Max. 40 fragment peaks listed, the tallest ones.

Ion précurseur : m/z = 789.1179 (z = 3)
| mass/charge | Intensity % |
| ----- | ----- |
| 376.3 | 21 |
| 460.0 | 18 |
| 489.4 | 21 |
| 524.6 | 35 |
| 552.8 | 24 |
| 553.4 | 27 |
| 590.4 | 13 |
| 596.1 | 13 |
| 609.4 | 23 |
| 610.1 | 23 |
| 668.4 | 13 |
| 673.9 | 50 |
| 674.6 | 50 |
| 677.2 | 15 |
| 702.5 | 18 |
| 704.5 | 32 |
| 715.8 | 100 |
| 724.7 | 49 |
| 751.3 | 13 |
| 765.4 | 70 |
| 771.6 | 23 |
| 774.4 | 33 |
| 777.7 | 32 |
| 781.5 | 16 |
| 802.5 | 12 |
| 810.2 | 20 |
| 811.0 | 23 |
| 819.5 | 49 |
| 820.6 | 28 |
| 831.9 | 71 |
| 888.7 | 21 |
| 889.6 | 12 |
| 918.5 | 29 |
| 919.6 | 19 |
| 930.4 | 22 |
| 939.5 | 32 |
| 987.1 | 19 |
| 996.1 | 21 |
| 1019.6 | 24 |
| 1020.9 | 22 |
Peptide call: (tmt)-LEPVLHEGLETVDNTLK(tmt)
Conf.: 0.99
Also possible: n/a
Precursor mass error: +0.5 ppm
Source protein: BPI fold-containing family A member 2 (BPIFA2, Q96DR5)
Location: 36-52
Protein's organism: Homo sapiens
Stretches of unproven order: L1-V4, H6-E7, T11-V12
Labelled peaks: y1 = 376.3 | b6^2 or y6^2 = 460.0 | y2 = 489.4 | b7^2 = 524.6 | b8^2 = 552.8 | y3 = 590.4 | b9^2 = 609.4 | b4 = 668.4 | b10^2 = 673.9 | y4 = 704.5 | y11^2 or b11^2 = 724.7 | b12^2 = 774.4 | b5 = 781.5 | y5-NH3 = 802.5 | y5 = 819.5 | y5 13C = 820.6 | b13^2 = 831.9 | b14^2 = 888.7 | y6 or b6 = 918.5 | b15^2 = 939.5 | y7 = 1019.6

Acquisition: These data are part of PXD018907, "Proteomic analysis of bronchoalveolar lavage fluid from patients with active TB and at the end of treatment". Taxonomy: Homo sapiens. Experimental condition: material: bronchoalveolar lavage fluid supernatant; mixed groups: active TB pretreatment and end of treatment in one TMT set; extract: albumin and IgG depleted, C18 StageTip fractionated peptides; fraction: fraction 3. Digestion was done with trypsin. Acquisition: CID on Orbitrap Fusion Lumos. Fragment m/z values are accurate only to about 0.5.